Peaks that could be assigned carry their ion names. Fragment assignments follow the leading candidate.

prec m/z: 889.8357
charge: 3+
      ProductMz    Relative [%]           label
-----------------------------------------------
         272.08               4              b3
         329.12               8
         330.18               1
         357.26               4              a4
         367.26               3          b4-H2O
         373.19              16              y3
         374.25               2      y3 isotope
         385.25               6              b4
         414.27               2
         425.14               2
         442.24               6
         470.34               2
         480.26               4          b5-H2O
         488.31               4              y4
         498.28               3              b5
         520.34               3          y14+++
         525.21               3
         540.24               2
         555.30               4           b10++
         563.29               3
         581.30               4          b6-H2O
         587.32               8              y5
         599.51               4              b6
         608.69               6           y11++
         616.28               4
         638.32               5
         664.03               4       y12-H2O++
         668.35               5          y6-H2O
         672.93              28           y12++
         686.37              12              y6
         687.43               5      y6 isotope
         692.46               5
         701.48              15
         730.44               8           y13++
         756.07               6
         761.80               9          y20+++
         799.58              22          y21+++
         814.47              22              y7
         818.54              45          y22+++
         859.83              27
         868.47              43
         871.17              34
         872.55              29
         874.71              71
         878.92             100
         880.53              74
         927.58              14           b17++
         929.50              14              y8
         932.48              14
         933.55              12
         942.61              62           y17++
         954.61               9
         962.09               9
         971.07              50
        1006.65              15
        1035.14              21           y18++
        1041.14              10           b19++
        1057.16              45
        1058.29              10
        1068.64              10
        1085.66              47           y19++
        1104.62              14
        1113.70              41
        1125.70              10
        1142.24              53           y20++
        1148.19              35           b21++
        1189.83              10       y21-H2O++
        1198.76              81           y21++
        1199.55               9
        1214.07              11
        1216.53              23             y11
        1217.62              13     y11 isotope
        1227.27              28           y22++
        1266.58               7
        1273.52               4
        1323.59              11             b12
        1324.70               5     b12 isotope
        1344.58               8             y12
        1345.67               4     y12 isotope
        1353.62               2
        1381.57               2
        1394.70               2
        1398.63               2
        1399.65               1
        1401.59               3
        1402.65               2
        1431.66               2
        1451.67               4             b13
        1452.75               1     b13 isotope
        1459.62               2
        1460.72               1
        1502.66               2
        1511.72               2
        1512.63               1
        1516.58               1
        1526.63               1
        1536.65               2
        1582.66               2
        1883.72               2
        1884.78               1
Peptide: TIGILTK(+57.02)PDLVDKGTEDKVVDVVR, probability 0.55 / TIGILTKPD(+57.02)LVDKGTEDKVVDVVR, probability 0.15
The doubt is over which residue is modified.
Observed mass: 2666.485 Da

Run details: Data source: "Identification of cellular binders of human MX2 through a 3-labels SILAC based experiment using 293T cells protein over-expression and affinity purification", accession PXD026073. Species of origin: Homo sapiens. Recorded for this sample: strain: 293T; material: cell lysate; extract: streptavidin affinity purification. Proteins were proteolysed with trypsin. Data acquired on LTQ Orbitrap Velos. Fragment masses are of low resolution, good to about 0.5 m/z.